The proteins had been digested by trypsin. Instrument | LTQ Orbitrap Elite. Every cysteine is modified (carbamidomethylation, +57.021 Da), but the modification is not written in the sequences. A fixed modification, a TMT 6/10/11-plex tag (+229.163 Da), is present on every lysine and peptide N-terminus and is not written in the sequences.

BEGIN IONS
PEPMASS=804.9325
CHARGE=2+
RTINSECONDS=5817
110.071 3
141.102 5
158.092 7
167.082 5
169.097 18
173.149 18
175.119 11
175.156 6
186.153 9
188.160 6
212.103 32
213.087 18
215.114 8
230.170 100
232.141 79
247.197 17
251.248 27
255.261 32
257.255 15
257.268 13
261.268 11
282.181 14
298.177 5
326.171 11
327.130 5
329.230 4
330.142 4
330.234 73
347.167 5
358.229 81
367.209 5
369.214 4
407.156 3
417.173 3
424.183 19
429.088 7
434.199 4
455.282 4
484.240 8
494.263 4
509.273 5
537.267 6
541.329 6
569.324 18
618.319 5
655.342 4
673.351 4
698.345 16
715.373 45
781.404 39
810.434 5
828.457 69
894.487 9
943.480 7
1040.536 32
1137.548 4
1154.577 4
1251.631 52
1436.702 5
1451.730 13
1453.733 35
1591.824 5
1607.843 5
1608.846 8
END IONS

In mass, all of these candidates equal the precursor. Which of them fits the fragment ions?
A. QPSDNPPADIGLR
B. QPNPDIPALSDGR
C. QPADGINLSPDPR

B, namely QPNPDIPALSDGR. For the b and y ions, the match counts are 5 for A, 16 for B and 5 for C.

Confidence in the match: high
Peak identities: int(PA-CO) (141.102), y1-NH3 (158.092), int(PA) (169.097), y1 (175.119), int(PN) (212.103), int(PD) (213.087), y2-NH3 (215.114), cleaved tag (230.170), y2 (232.141), int(IPA) (282.181), int(PDI) (326.171), int(NPD) (327.130), y3-NH3 (330.142), a1 (330.234), y3 (347.167), b1 (358.229), int(PALS) (369.214), y4-NH3 (417.173), int(PNPD) (424.183), y4 (434.199), b2 (455.282), int(PALSD) (484.240), int(PDIPA) (494.263), int(PNPDI) (537.267), a3 (541.329), b3 (569.324), y6 (618.319), y7-NH3 (698.345), y7 (715.373), b5 (781.404), y8 (828.457), b6 (894.487), y9 (943.480), y10 (1040.536), y11-NH3 (1137.548), y11 (1154.577), y12 (1251.631), precursor (1608.846)